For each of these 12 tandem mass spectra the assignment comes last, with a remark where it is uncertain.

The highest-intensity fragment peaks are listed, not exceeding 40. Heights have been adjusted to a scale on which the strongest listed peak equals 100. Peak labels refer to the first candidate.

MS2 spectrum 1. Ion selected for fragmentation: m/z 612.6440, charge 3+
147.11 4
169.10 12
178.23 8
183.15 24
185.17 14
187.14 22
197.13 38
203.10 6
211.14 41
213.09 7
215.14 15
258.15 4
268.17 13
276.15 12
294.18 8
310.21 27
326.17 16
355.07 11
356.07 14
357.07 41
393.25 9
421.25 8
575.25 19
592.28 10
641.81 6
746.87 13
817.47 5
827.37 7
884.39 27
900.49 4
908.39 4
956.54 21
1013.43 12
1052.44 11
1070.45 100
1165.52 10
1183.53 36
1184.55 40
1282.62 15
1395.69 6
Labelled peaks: {"147.11": "y1", "183.15": "internal PL-CO", "187.14": "a2", "197.13": "b2-H2O", "211.14": "internal PL", "215.14": "b2", "258.15": "y2-H2O", "276.15": "y2", "310.21": "internal PLV", "326.17": "b3-H2O", "575.25": "y4-H2O", "592.28": "y10²⁺", "641.81": "y11²⁺", "746.87": "y13²⁺", "827.37": "y6", "884.39": "y7", "1013.43": "y8", "1052.44": "y9-H2O", "1070.45": "y9", "1165.52": "y10-H2O", "1183.53": "y10", "1184.55": "y10+i", "1282.62": "y11", "1395.69": "y12"}
Proposed peptide: ITEPLVLGEGPHW[Oxidation]DEK 0.60 / ITEPLVLGEGP[Oxidation]HWDEK 0.10
The doubt is over which residue is modified.

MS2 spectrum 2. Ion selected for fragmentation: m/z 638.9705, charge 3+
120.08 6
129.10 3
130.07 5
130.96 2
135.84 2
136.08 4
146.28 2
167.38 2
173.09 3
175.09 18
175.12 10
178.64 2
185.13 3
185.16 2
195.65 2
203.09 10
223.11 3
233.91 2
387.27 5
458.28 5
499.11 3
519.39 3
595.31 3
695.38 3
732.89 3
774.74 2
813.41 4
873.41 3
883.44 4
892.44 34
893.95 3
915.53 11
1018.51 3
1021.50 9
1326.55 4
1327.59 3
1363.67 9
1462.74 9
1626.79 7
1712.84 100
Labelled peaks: {"120.08": "immonium F", "136.08": "immonium Y", "175.09": "a2", "175.12": "y1", "203.09": "b2", "387.27": "y3", "813.41": "y14²⁺", "883.44": "y16-H2O²⁺", "892.44": "y16²⁺", "1021.50": "y9", "1363.67": "y12", "1462.74": "y13", "1712.84": "y15"}
Proposed peptide: MASYVARN[Deamidated]GDEFADIVR 0.95

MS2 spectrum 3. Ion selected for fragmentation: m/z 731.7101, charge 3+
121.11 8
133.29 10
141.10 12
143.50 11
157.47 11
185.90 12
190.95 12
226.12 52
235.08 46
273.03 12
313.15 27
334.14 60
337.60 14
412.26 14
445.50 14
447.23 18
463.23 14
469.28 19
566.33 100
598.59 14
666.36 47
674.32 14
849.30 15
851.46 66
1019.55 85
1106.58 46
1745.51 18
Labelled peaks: {"226.12": "internal PQ", "235.08": "b2", "313.15": "internal PQS", "334.14": "b3", "447.23": "b4", "469.28": "y4", "566.33": "y5", "666.36": "y13²⁺", "674.32": "b7-H2O", "851.46": "y8", "1019.55": "y10", "1106.58": "y11"}
Proposed peptide: SM[Oxidation]VISASPAPQSPAPSTPPPQK isolated at M+2 0.90

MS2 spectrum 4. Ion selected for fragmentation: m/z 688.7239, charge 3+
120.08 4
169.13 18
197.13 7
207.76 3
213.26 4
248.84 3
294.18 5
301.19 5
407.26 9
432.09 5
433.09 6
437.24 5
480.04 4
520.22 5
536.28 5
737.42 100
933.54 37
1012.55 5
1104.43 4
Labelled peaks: {"169.13": "a2", "197.13": "b2", "294.18": "b3", "301.19": "y3", "407.26": "b4", "437.24": "internal PPEL", "536.28": "internal PGPVAN", "737.42": "y7", "933.54": "y9", "1012.55": "b11-NH3"}
Proposed peptide: VPPIPGPVANSTPVPPELPGK isolated at M+1 0.90

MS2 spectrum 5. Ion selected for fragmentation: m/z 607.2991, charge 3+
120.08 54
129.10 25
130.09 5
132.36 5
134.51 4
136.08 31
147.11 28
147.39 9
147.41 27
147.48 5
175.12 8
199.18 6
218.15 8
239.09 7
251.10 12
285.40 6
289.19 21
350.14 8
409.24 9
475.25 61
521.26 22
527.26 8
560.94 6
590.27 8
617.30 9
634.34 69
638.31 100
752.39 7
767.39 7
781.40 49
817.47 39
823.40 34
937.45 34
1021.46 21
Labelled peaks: {"120.08": "immonium F", "129.10": "y1-H2O", "130.09": "y1-NH3", "136.08": "immonium Y", "147.11": "y1", "218.15": "y2", "289.19": "y3", "350.14": "internal YGE", "475.25": "y5", "521.26": "b4", "527.26": "b9²⁺", "617.30": "b5-NH3", "634.34": "b5", "638.31": "y6", "781.40": "b6", "823.40": "y8", "937.45": "y9", "1021.46": "y10-NH3"}
Proposed peptide: KFNMLFTNGQYGEAAK isolated at M+1 0.99

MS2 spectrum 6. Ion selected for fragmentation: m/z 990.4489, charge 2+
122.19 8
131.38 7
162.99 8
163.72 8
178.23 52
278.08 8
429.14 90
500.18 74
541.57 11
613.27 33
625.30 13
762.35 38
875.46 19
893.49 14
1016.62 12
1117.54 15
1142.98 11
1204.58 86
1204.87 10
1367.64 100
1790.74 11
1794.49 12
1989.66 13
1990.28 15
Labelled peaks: {"429.14": "b4", "500.18": "b5", "613.27": "b6", "625.30": "y5", "762.35": "y6", "1117.54": "y9", "1204.58": "y10", "1367.64": "y11"}
Proposed peptide: C[Pyro-carbamidomethyl]IGDALYSQNLHDFTSR 0.35

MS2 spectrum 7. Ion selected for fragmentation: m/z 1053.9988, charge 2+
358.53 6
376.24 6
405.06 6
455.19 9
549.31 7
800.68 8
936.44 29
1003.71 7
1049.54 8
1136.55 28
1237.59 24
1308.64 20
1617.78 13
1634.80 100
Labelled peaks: {"455.19": "b5-H2O", "936.44": "y9", "1136.55": "y11", "1237.59": "y12", "1308.64": "y13", "1617.78": "y16-NH3", "1634.80": "y16"}
Proposed peptide: TN[Deamidated]GQAPTQATSIGSNSESLSR 0.85

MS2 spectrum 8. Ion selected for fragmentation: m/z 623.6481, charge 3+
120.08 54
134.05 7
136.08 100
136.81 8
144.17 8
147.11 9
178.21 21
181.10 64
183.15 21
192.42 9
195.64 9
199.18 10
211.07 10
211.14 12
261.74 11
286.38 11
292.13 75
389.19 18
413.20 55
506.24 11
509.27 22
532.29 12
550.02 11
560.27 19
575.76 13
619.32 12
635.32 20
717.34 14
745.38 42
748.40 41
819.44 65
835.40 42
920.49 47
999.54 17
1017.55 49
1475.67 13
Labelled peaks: {"120.08": "immonium F", "136.08": "immonium Y", "147.11": "y1", "181.10": "y3-H2O²⁺", "183.15": "internal PL-CO", "211.14": "internal PL", "292.13": "b2", "389.19": "b3", "413.20": "internal PLSD", "509.27": "y9²⁺", "560.27": "internal PLSDF", "635.32": "y5", "748.40": "y6", "819.44": "y7", "920.49": "y8", "999.54": "y9-H2O", "1017.55": "y9"}
Proposed peptide: YQPLSDFPTALQQTMK isolated at M+1 0.99

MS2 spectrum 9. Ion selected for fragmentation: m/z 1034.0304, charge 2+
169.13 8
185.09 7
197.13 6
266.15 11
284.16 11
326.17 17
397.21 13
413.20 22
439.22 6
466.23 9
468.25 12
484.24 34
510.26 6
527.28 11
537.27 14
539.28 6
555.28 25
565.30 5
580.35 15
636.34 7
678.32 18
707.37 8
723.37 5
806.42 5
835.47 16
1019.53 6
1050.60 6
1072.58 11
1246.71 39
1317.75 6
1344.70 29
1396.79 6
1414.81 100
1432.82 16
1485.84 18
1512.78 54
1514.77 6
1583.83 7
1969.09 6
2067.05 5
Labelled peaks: {"169.13": "internal PV-CO", "185.09": "b2", "197.13": "internal PV", "266.15": "b3-H2O", "284.16": "b3", "326.17": "internal PVE", "397.21": "internal PVEA", "413.20": "b4", "466.23": "b5-H2O", "468.25": "internal PVEAA", "484.24": "b5", "527.28": "a6", "537.27": "b6-H2O", "539.28": "internal PVEAAA", "555.28": "b6", "565.30": "internal PVEAAP", "580.35": "y6-H3PO4", "678.32": "y6", "723.37": "b8", "806.42": "y7", "1019.53": "y10", "1050.60": "y11-H3PO4", "1246.71": "y13-H3PO4", "1317.75": "y14-H3PO4", "1344.70": "y13", "1414.81": "y15-H3PO4", "1485.84": "y16-H3PO4", "1512.78": "y15", "1583.83": "y16", "2067.05": "precursor"}
Proposed peptide: SPVEAAPAPVEAAAKPAS[Phospho]PVK 0.65

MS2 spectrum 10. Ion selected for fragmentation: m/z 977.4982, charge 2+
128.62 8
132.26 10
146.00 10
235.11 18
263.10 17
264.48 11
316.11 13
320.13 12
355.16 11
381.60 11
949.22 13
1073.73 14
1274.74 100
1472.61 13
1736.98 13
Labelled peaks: {"235.11": "a2", "263.10": "b2", "316.11": "internal GEE", "320.13": "b3", "1274.74": "y11"}
Proposed peptide: DFGEETPALDVLKDYLK isolated at M+1 0.60

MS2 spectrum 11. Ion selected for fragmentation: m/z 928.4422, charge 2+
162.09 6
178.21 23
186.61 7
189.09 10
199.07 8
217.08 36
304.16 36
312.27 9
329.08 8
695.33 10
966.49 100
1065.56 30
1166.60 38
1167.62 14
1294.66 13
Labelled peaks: {"189.09": "a2", "199.07": "b2-H2O", "217.08": "b2", "304.16": "y2", "695.33": "y5", "966.49": "y8", "1065.56": "y9", "1166.60": "y10", "1294.66": "y11"}
Proposed peptide: SEESQQTVGTLLYDER isolated at M+1 0.90

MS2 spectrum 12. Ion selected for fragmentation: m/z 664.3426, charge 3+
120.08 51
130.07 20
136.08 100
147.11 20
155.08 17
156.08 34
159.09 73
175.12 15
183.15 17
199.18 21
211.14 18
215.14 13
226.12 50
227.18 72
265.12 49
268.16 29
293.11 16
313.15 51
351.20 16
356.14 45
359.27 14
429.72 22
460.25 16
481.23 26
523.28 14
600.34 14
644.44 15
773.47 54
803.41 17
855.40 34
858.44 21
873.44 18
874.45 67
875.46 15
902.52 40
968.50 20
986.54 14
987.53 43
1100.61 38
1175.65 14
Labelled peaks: {"136.08": "immonium Y", "147.11": "y1", "159.09": "immonium W", "265.12": "a2", "293.11": "b2", "313.15": "internal PQS", "359.27": "y3", "523.28": "internal PQSPI", "773.47": "y7", "902.52": "y8"}
Proposed peptide: YEPQSPISWEEATILVK isolated at M+1 0.90

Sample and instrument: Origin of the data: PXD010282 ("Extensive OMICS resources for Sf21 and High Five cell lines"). Organisms in this study: Spodoptera frugiperda and Trichoplusia ni. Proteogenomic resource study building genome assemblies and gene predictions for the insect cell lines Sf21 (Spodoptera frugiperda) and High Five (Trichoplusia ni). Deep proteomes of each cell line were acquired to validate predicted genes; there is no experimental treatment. The enzyme used for digestion was trypsin. These are deconvoluted peaks, so an ion of higher charge, the precursor included, can appear at its 1+ m/z.